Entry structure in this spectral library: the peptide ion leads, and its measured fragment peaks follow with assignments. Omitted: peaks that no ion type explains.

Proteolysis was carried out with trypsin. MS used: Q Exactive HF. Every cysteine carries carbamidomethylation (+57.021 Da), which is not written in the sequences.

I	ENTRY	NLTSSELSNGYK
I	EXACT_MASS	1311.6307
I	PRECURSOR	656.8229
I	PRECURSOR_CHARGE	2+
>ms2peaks
1085.508 (rel. 23) [y10]; 984.466 (rel. 18) [y9]; 897.434 (rel. 12) [y8]; 810.393 (rel. 10) [y7]; 681.358 (rel. 12) [y6]
568.273 (rel. 21) [y5]; 481.239 (rel. 10) [y4]; 367.195 (rel. 10) [y3]; 311.170 (rel. 9) [b3-H2O]; 228.134 (rel. 31) [b2]
200.139 (rel. 100) [a2]; 147.113 (rel. 22) [y1]; 136.076 (rel. 92) [imm Y]; 130.086 (rel. 19) [y1-NH3]; 129.102 (rel. 46) [y1-H2O]
//
Assignment confidence: 0.99